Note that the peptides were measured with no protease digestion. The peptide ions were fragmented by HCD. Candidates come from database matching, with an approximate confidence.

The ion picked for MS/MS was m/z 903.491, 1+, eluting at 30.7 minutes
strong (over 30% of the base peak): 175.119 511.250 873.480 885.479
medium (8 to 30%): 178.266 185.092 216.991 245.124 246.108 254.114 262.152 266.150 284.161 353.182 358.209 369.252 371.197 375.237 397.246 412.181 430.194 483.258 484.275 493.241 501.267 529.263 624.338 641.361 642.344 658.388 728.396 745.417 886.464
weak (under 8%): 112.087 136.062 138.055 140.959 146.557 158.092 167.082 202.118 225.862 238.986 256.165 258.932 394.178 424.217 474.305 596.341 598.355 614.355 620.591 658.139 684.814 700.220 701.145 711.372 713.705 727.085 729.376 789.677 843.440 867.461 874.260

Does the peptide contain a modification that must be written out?
No, nothing to report.

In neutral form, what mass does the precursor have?
Computed: 902.484 Da. Method: (m/z − 1.00728) × 1.

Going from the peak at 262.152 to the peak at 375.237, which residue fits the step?
gap=113.085; residue=leucine or isoleucine (L/I); residue mass=113.084

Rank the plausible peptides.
{"SASPSVISR": "very high"}

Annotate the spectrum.
112.087 -> imm(R-NH3); 167.082 -> SP-H2O internal; 175.119 -> y1; 185.092 -> SP internal; 246.108 -> b3; 262.152 -> y2; 266.150 -> PSV-H2O internal; 284.161 -> PSV internal; 375.237 -> y3; 397.246 -> PSVI internal; 412.181 -> b5-H2O; 430.194 -> b5; 474.305 -> y4; 484.275 -> PSVIS internal; 501.267 -> a6; 511.250 -> b6-H2O; 529.263 -> b6; 614.355 -> a7; 624.338 -> b7-H2O; 641.361 -> y6-NH3; 642.344 -> b7; 658.388 -> y6; 711.372 -> b8-H2O; 728.396 -> y7-NH3; 729.376 -> b8; 745.417 -> y7; 885.479 -> prec-H2O; 886.464 -> prec-NH3

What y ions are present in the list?
y1, y2, y3, y4, y6 and y7.

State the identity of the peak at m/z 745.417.
m/z 745.417 is assigned as y7, that is, the last 7 residues (SPSVISR), charge 1+.

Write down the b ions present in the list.
b3, b5, b6, b7 and b8.

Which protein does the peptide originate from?
Uncharacterized protein KIAA1958 (KIAA1958, Q8N8K9), residues 270 to 278.